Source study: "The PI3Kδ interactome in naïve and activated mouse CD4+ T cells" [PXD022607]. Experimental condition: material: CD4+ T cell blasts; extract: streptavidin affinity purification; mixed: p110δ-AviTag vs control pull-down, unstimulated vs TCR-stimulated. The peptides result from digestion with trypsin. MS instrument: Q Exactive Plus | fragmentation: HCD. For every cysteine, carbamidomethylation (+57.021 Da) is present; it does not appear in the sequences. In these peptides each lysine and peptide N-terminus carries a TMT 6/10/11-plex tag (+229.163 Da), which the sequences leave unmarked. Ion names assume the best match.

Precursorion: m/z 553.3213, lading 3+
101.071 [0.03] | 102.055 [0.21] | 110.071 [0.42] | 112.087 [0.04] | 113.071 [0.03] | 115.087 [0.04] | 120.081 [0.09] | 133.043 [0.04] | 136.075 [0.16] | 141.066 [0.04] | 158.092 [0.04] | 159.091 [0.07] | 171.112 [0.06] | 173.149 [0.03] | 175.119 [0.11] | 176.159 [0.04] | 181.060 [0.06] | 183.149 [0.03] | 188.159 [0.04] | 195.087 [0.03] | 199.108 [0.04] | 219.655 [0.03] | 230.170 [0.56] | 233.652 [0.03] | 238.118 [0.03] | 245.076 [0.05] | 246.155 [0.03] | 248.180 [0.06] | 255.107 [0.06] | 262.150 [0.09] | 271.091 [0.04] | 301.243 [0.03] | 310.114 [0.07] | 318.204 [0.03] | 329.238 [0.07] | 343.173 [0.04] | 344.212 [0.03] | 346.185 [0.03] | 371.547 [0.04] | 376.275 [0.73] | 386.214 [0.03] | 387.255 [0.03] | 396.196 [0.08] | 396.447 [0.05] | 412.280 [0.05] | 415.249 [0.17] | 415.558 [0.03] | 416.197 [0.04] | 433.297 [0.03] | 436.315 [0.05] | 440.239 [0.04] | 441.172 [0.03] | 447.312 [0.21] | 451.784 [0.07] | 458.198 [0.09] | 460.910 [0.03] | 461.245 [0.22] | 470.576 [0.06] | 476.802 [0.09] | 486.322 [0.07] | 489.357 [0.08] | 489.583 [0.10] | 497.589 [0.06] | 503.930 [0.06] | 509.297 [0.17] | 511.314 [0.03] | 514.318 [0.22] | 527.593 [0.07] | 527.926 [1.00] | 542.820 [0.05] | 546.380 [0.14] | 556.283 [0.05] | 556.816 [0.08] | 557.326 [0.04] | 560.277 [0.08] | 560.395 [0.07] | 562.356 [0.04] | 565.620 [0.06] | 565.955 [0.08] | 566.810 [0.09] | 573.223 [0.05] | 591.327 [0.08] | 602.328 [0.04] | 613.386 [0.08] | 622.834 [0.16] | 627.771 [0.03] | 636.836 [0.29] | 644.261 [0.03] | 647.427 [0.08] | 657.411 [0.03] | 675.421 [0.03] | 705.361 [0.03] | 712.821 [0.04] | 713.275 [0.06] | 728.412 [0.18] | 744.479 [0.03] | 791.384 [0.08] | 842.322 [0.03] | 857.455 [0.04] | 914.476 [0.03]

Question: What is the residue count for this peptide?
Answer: 13 amino acid residues.

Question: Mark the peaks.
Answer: y1 +K at 376.28 | y2 +I at 489.36 | y3 +G at 546.38 | y4 +T at 647.43 | y5 +P at 744.48 | b2 +GG at 344.21 | b3 +A at 415.25 | b4 +V at 514.32 | b5 +V at 613.39 | b6 +D at 728.41 | b7 +E at 857.46 | b8 +G at 914.48 | a3 at 387.26 | a4 at 486.32 | immonium E at 102.06 | cleaved tag at 230.17

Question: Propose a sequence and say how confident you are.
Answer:
1) GGAVVDEGPTGIK - firm

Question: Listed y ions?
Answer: y1, y2, y3, y4 and y5.

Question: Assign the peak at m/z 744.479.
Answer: Peak m/z 744.479 -> y5: the last 5 residues (PTGIK), charge 1+.

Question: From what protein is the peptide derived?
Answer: Monocarboxylate transporter 4 (Slc16a3, P57787), residues 2 to 14.

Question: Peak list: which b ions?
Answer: b2, b3, b4, b5, b6, b7 and b8.